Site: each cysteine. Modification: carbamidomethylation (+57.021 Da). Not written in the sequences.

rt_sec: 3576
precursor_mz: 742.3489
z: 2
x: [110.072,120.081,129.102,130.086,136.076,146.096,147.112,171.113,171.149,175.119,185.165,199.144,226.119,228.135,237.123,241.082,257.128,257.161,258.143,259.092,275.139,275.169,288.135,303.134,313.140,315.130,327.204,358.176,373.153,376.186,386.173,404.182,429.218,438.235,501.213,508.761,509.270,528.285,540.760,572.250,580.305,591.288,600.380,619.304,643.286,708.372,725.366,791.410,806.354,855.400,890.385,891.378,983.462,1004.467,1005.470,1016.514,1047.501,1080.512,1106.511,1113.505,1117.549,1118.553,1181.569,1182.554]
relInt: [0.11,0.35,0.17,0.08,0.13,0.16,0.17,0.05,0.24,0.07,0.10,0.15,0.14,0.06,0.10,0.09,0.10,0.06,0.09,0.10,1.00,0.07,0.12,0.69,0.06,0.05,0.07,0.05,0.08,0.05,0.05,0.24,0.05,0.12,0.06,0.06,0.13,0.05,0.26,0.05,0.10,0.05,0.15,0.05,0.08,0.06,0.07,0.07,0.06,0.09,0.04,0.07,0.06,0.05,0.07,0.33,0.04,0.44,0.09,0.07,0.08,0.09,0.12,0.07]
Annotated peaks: Imm-F (120.081); y1-H2O (129.102); y1-NH3 (130.086); Imm-Y (136.076); y1 (147.112); internal-PQ (226.119); y2-H2O (257.161); y2-NH3 (258.143); a2 (275.139); y2 (275.169); b2 (303.134); internal-PQM(ox) (373.153); a3 (376.186); b3-H2O (386.173); b3 (404.182); y3 (438.235); internal-PQM(ox)Q (501.213); y9-CH4SO++ (508.761); y4 (509.270); y9++ (540.760); internal-PQM(ox)QA (572.250); y5 (580.305); y10++ (591.288); internal-PQM(ox)QAA (643.286); y6 (708.372); y7 (855.400); y8 (983.462); y9-CH4SO (1016.514); y9 (1080.512); y10 (1181.569)
Putative IDs: {"(+26)-EFTPQM(ox)QAAYQK": 0.85}
Error: +1.3 ppm
Explained intensity: 65%
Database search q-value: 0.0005
Organism: Homo sapiens
Observed mass: 1482.683 Da

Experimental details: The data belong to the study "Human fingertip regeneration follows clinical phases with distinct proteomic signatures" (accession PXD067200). Derived from Homo sapiens. Recorded for this sample: material: wound fluid; clinical group: fingertip amputation wound; treatment: silicone finger cap. Proteins were cut into peptides with trypsin. For these measurements the instrument was Q Exactive HF.